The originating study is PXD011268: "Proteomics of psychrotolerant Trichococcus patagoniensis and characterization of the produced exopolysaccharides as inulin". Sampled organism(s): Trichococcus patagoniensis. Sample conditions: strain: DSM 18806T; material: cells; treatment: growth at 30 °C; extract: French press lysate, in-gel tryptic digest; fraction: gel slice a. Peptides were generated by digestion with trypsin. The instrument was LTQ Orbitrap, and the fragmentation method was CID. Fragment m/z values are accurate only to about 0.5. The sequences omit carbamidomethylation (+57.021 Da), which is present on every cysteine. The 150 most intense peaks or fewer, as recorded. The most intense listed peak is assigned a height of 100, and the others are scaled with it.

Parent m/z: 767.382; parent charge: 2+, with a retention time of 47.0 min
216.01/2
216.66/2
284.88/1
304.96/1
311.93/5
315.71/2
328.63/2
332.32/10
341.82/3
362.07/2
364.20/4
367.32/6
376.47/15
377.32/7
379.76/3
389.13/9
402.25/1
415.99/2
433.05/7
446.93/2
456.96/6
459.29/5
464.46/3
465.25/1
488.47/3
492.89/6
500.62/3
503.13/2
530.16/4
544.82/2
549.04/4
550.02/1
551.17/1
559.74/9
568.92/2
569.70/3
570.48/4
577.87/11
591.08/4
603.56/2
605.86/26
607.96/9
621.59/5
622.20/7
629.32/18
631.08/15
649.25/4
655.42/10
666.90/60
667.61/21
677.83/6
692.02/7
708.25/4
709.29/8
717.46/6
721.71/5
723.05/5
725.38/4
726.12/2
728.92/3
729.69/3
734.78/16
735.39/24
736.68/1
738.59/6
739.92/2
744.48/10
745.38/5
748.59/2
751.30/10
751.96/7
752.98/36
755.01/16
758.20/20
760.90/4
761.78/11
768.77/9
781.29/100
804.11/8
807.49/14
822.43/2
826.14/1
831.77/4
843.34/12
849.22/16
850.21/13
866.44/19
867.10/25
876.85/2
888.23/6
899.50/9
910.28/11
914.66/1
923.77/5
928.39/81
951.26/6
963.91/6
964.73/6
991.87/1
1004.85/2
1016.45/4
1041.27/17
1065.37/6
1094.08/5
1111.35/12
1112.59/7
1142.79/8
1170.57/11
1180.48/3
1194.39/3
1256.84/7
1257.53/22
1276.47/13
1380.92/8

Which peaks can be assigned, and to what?
- 666.90: y(5)
- 781.29: y(6) +N
- 928.39: y(7) +F
- 1041.27: y(8) +I
- 1170.57: y(9) +E
- 1257.53: y(10) +S
- 629.32: y(10)++
- 364.20: b(3) +YLS
- 752.98: b(6) +EIF
- 867.10: b(7) +N
- 1111.35: b(9) +PF
- 910.28: y(7)-H2O
- 849.22: b(7)-H2O
- 758.20: precursor-H2O++

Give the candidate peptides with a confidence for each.
  YLSEIFNPFM(ox)TR (almost certain, 99%)

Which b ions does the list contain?
b3, b6, b7 and b9.

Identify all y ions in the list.
y5, y6, y7, y8, y9 and y10.

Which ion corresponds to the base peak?
m/z 781.29 corresponds to y(6), i.e. the last 6 residues (NPFMTR), charge 1+.

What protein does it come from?
Penicillin-binding protein 2B (C8U37_101115, A0A2T5IR55), residues 577 to 588.